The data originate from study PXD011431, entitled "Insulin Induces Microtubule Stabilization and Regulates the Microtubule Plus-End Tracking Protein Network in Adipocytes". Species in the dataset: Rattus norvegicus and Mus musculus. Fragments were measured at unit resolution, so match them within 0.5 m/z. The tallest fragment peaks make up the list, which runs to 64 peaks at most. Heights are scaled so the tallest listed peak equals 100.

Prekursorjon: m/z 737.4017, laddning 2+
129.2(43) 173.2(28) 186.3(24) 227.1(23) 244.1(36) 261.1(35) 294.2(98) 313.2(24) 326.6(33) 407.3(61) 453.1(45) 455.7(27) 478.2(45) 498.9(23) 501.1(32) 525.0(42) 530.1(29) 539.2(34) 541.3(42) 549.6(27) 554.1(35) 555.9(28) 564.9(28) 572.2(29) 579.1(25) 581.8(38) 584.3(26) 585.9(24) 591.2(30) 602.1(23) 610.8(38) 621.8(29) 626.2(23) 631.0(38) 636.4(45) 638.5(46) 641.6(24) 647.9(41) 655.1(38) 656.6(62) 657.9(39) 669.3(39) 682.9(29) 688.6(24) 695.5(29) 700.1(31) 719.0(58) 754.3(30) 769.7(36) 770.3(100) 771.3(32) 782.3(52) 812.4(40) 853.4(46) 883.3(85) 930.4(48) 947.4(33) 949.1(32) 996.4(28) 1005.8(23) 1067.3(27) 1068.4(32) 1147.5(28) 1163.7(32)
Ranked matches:
- GDPSK[+42.0106]QDILAIFK (0.70)
- [+42.0106]-GDPSKQDILAIFK (0.30)
These differ only in where the modification sits.
Measured neutral mass: 1472.789 Da
Fragment matches for the leading candidate: 770.3 is b(7), 294.2 is y(2), 883.3 is b(8), 407.3 is y(3), 478.2 is y(4), 655.1 is b(6), 947.4 is y(8), 771.3 is b(7) isotope, 591.2 is y(5), 996.4 is b(9), 173.2 is b(2), 1067.3 is b(10)